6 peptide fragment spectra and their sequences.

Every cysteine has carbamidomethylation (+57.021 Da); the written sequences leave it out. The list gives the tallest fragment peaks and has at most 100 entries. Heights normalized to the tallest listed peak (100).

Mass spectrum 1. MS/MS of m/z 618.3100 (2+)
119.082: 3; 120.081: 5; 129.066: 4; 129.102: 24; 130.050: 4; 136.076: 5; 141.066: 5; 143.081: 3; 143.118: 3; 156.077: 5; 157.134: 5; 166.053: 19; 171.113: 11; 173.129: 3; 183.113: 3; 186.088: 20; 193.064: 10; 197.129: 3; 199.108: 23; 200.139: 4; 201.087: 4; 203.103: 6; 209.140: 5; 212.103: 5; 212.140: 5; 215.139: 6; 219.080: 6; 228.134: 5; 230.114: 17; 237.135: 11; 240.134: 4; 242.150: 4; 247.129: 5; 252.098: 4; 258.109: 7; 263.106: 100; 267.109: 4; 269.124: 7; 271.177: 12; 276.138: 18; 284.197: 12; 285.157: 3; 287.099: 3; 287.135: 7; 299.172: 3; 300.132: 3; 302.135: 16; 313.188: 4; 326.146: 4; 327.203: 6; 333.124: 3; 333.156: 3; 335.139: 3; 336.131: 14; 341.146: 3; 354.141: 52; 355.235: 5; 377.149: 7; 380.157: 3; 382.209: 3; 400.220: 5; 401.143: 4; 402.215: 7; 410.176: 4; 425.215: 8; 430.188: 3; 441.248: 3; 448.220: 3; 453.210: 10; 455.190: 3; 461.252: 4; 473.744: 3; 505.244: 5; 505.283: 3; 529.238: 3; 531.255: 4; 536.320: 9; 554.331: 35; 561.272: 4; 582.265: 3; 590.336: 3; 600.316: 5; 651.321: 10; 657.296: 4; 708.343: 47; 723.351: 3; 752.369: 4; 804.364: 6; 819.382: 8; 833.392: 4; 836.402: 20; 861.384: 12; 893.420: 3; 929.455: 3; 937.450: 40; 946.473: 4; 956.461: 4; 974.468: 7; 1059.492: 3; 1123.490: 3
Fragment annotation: y6 = 651.321; y7 +G = 708.343; y8 +Q = 836.402; y9 +T = 937.450; b3 +GGA = 186.088; b4 +I = 299.172; b5 +T = 400.220; y8-NH3 = 819.382; b5-H2O = 382.209; a4 = 271.177; F immonium = 120.081
Likeliest peptide: GGAITQGGGQRSF
Estimated confidence: 0.90
Competing matches: none found
Bonds covered: 5 of 12; Source protein: Heterogeneous nuclear ribonucleoprotein K homolog (hrpk-1, P91277); Measured neutral mass: 1234.605 Da; Residues whose order the peaks leave open: G1-A3, G8-F13

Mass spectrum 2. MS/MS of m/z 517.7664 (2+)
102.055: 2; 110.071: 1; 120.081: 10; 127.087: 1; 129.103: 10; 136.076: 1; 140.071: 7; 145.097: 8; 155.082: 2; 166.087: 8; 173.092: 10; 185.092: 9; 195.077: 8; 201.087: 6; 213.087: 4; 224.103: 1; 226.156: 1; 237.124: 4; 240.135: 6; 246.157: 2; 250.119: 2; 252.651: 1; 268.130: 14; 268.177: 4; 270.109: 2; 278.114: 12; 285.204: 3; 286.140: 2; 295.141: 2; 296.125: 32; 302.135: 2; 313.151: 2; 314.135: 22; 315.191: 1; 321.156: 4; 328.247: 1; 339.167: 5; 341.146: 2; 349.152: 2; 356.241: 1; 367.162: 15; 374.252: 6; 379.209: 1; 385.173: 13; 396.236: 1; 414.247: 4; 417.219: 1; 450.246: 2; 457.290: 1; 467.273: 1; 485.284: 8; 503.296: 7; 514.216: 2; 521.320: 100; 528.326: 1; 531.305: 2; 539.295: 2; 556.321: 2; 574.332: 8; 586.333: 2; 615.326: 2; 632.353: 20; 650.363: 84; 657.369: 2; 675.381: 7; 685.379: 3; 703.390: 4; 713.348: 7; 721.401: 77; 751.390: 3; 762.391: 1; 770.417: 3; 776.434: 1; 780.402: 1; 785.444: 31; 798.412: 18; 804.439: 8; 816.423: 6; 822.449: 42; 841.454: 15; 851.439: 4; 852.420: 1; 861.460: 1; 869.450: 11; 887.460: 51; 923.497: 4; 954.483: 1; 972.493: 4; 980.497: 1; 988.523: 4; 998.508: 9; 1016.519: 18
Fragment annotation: y1 +F = 166.087; y2 +A = 237.124; y4 +KR = 521.320; y5 +E = 650.363; y6 +A = 721.401; y7 +T = 822.449; y8 +T = 923.497; b2 +[Gln->pyro-Glu]-QT = 213.087; b3 +T = 314.135; b4 +A = 385.173; b5 +E = 514.216; b7 +KR = 798.412; b8 +A = 869.450; y4-NH3^2+ = 252.651; y5-H2O = 632.353; y6-H2O = 703.390; y7-H2O = 804.439; b2-H2O = 195.077; b3-H2O = 296.125; b4-H2O = 367.162; b7-H2O = 780.402; b8-H2O = 851.439; b8-NH3 = 852.420; a2 = 185.092; a3 = 286.140; a7 = 770.417; a8 = 841.454; internal TA-CO = 145.097; internal TA-H2O = 155.082; internal TA = 173.092; internal AE = 201.087; internal KR = 285.204; internal TAE = 302.135; internal KRA = 356.241; internal EKR-H2O = 396.236; internal EKR = 414.247; internal AEKR = 485.284; E immonium = 102.055; F immonium = 120.081
Likeliest peptide: [Gln->pyro-Glu]-QTTAEKRAF
Estimated confidence: 0.99
Competing matches: none found
Bonds covered: 7 of 8; Source protein: Large ribosomal subunit protein uL3 (rpl-3, P50880); Measured neutral mass: 1033.518 Da; Residues whose order the peaks leave open: K6-R7

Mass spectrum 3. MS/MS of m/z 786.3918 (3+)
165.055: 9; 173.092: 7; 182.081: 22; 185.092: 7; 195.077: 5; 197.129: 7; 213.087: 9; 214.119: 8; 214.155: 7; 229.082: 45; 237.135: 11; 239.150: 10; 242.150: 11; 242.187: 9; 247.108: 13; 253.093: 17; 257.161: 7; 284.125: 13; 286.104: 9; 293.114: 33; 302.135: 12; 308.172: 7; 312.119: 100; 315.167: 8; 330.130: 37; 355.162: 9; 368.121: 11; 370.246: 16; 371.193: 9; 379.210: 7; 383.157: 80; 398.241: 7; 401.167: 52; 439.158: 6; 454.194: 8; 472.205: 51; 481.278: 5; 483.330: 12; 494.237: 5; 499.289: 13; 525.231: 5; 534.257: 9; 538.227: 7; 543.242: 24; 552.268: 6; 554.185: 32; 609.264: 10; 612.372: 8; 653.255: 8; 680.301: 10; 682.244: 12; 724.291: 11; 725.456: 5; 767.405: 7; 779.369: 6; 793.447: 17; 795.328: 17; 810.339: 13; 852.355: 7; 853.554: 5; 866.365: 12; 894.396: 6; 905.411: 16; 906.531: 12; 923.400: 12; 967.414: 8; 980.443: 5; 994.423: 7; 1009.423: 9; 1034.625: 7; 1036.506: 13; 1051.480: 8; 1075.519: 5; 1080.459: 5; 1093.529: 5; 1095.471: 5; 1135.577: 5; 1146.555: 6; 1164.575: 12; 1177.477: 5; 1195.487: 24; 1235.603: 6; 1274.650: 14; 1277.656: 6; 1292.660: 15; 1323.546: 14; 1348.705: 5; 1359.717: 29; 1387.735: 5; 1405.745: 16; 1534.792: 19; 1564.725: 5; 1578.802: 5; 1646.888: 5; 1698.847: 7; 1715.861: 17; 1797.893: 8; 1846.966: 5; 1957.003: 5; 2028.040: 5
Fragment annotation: y1 +Y = 182.081; y4 +QLE = 552.268; y6 +IK = 793.447; y7 +I = 906.531; y8 +K = 1034.625; y13 = 1578.802; y14 +H = 1715.861; y17 +AAV = 1957.003; y18 +A = 2028.040; b2 +[Acetyl]-GE = 229.082; b3 +T = 330.130; b4 +A = 401.167; b5 +A = 472.205; b6 +A = 543.242; b8 +VH = 779.369; b9 +D = 894.396; b10 +D = 1009.423; b11 +A = 1080.459; b12 +D = 1195.487; b13 +Q = 1323.546; b15 +KI = 1564.725; y2-H2O = 293.114; y4-H2O = 534.257; y14-NH3 = 1698.847; y15-NH3 = 1797.893; b3-H2O = 312.119; b4-H2O = 383.157; b5-H2O = 454.194; b6-H2O = 525.231; b12-H2O = 1177.477; a3 = 302.135; internal TA = 173.092; internal AAA = 214.119; internal QL-CO = 214.155; internal VH = 237.135; internal QL = 242.150; internal KI = 242.187; internal HD = 253.093; internal QK = 257.161; internal AVH = 308.172; internal TAAA = 315.167; internal HDD = 368.121; internal QKI = 370.246; internal QLE = 371.193; internal AAVH = 379.210; internal HDDA = 439.158; internal QKII = 483.330; internal KQLE = 499.289
Likeliest peptide: [Acetyl]-GETAAAVHDDADQKIIKQLEY
Estimated confidence: 0.99
Competing matches: none found
Bonds covered: 16 of 20; Source protein: Lupus La protein (ssb-1, O01806); Measured neutral mass: 2356.154 Da; Residues whose order the peaks leave open: G1-E2, I16-K17, Q18-E20

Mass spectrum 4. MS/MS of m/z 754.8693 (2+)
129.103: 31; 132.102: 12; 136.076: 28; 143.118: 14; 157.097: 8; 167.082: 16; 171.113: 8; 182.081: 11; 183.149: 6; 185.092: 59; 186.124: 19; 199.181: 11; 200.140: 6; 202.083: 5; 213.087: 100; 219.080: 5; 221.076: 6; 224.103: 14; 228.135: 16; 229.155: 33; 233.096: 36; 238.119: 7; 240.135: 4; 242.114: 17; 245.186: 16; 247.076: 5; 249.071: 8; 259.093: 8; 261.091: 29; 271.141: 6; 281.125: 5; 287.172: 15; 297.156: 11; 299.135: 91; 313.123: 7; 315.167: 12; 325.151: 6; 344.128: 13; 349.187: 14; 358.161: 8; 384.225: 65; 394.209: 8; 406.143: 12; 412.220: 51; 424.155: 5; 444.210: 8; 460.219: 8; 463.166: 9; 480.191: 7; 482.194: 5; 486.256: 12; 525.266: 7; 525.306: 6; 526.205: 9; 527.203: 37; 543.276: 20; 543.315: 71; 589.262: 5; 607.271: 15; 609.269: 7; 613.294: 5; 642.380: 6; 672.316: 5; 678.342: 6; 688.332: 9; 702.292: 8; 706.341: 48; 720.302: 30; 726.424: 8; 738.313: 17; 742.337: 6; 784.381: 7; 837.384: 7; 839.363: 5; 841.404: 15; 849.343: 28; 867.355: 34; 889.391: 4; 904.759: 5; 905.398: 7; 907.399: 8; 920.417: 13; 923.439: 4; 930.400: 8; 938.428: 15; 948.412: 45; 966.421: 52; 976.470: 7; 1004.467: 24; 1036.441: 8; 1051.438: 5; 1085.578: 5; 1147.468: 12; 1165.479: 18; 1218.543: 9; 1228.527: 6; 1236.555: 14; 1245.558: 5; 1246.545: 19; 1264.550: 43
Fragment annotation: y1 +L = 132.102; y2 +I = 245.186; y6 = 543.315; y7 +V = 642.380; y11 = 1085.578; b2 +EM = 261.091; b3 +Y = 424.155; b5 +GK = 609.269; b6 +E = 738.313; b7 +E = 867.355; b8 +V = 966.421; b12 = 1264.550; y6-H2O = 525.306; b3-H2O = 406.143; b4-H2O = 463.166; b6-H2O = 720.302; b7-H2O = 849.343; b8-H2O = 948.412; b12-H2O = 1246.545; a2 = 233.096; a7 = 839.363; a8 = 938.428; a12 = 1236.555; internal SGG = 202.083; internal PSG-H2O = 224.103; internal GGI = 228.135; internal PSG = 242.114; internal GKE-H2O = 297.156; internal PSGG = 299.135; internal GKE = 315.167; internal YGK = 349.187; internal EEV = 358.161; internal PSGGI = 412.220; internal GKEE = 444.210; internal KEEV = 486.256; Y immonium = 136.076
Likeliest peptide: EMYGKEEVPSGGIL
Estimated confidence: 0.99
Competing matches: none found
Bonds covered: 8 of 13; Source protein: Probable methylcrotonoyl-CoA carboxylase beta chain, mitochondrial (mccc-2, P34385); Measured neutral mass: 1507.724 Da; Residues whose order the peaks leave open: E1-M2, G4-K5, P9-G12

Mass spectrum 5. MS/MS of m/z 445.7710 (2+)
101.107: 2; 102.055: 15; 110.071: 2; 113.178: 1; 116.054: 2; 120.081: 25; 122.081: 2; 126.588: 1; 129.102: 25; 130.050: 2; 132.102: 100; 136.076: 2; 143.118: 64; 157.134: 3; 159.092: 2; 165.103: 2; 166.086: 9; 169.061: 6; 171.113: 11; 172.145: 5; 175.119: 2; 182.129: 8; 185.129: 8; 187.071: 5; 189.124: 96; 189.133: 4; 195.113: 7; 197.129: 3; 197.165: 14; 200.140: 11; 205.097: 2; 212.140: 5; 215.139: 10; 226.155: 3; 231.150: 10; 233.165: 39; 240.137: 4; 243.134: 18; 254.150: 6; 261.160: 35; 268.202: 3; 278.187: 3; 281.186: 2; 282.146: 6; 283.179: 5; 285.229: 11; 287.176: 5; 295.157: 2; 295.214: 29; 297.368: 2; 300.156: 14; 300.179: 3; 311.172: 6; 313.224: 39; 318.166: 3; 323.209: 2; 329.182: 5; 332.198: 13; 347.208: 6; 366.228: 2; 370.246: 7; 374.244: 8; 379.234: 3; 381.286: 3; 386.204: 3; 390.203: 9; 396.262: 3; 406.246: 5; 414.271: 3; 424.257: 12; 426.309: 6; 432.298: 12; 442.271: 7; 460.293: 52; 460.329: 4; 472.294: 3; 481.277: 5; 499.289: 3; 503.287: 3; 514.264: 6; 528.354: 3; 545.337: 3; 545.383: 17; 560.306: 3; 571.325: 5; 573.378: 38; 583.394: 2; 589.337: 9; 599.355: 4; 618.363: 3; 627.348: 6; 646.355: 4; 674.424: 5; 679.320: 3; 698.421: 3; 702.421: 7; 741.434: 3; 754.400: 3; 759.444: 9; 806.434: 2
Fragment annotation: y1 +L = 132.102; y2 +G = 189.124; y3 +E = 318.166; b2 +KA = 200.140; b3 +I = 313.224; b4 +F = 460.293; b5 +L = 573.378; b6 +E = 702.421; b7 +G = 759.444; y2-H2O = 171.113; y3-H2O = 300.156; y5-H2O = 560.306; b2-H2O = 182.129; b3-H2O = 295.214; b5-H2O^2+ = 278.187; b7-H2O = 741.434; a1 = 101.107; a2 = 172.145; a3 = 285.229; a4 = 432.298; a5 = 545.383; a6 = 674.424; internal AI-CO = 157.134; internal EG-H2O = 169.061; internal AI = 185.129; internal EG = 187.071; internal LE-CO = 215.139; internal IF-CO = 233.165; internal LE = 243.134; internal IF = 261.160; internal AIF = 332.198; internal IFL = 374.244; internal FLE = 390.203; internal IFLE = 503.287; E immonium = 102.055; F immonium = 120.081
Likeliest peptide: KAIFLEGL
Estimated confidence: 0.98
Competing matches: none found
Bonds covered: 6 of 7; Measured neutral mass: 889.527 Da; Residues whose order the peaks leave open: K1-A2

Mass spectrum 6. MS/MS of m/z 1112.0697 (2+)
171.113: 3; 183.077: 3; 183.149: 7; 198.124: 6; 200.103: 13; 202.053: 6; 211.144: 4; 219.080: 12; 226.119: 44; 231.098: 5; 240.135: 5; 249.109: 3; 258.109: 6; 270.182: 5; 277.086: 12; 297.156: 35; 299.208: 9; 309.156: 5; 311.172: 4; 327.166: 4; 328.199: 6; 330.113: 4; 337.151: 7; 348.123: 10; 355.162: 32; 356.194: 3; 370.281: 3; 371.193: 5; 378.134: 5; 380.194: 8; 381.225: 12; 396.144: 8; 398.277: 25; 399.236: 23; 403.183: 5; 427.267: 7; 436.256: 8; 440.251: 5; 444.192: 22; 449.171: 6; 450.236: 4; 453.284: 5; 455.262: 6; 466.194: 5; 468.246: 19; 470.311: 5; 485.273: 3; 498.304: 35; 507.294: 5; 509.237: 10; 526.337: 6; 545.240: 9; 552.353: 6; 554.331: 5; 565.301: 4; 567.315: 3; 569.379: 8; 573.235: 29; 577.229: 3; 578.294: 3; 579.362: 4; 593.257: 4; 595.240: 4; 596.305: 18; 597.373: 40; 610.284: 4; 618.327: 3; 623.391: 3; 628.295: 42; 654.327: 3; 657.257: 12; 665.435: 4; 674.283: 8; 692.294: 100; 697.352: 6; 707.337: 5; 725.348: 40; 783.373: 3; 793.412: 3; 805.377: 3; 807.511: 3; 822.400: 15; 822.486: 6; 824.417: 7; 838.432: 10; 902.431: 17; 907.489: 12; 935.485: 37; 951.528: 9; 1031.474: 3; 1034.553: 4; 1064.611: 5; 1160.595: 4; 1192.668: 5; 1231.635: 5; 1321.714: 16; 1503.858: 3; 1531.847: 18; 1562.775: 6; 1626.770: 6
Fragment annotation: y2 +ET = 249.109; y3 +M[Oxidation] = 396.144; y5 +QA = 595.240; y6 +P = 692.294; y7 +L = 805.377; y8 +P = 902.431; y9 +E = 1031.474; y15 = 1626.770; b2 +AQ = 200.103; b3 +K = 328.199; b4 +A = 399.236; b5 +V = 498.304; b6 +V = 597.373; b9 +PGA = 822.486; b10 +E = 951.528; b11 +I = 1064.611; b12 +Q = 1192.668; b13 +E = 1321.714; b15 +PL = 1531.847; y2-H2O = 231.098; y3-H2O = 378.134; y4-CH4SO = 403.183; y4-H2O = 449.171; y5-H2O = 577.229; y6-CH4SO = 628.295; y6-H2O = 674.283; y8-CH4SO = 838.432; y15-CH4SO = 1562.775; b2-NH3 = 183.077; b3-NH3 = 311.172; b4-H2O = 381.225; b6-H2O = 579.362; a5 = 470.311; a6 = 569.379; a15 = 1503.858; internal PGA = 226.119; internal GAE = 258.109; internal AVV = 270.182; internal PQA = 297.156; internal KAV = 299.208; internal AM[Oxidation]E-H2O = 330.113; internal QEP-H2O = 337.151; internal AM[Oxidation]E = 348.123; internal QEP = 355.162; internal EIQ = 371.193; internal KAVV = 398.277; internal QKAV = 427.267; internal PLPQ = 436.256; internal PQAM[Oxidation] = 444.192; internal IQEP = 468.246; internal PLPQA = 507.294; internal PQAM[Oxidation]E = 573.235; internal PGAEIQ = 596.305; internal PLPQAM[Oxidation] = 654.327
Likeliest peptide: AQKAVVPGAEIQEPLPQAM[Oxidation]ET
Estimated confidence: 0.99
Competing matches: none found
Bonds covered: 15 of 20; Source protein: Peptidyl-prolyl cis-trans isomerase E (cyn-13, Q9U2S6); Measured neutral mass: 2222.125 Da; Residues whose order the peaks leave open: A1-Q2, P7-A9, Q17-A18, E20-T21

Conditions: The sample derives from Caenorhabditis elegans. The proteins underwent chymotrypsin digestion.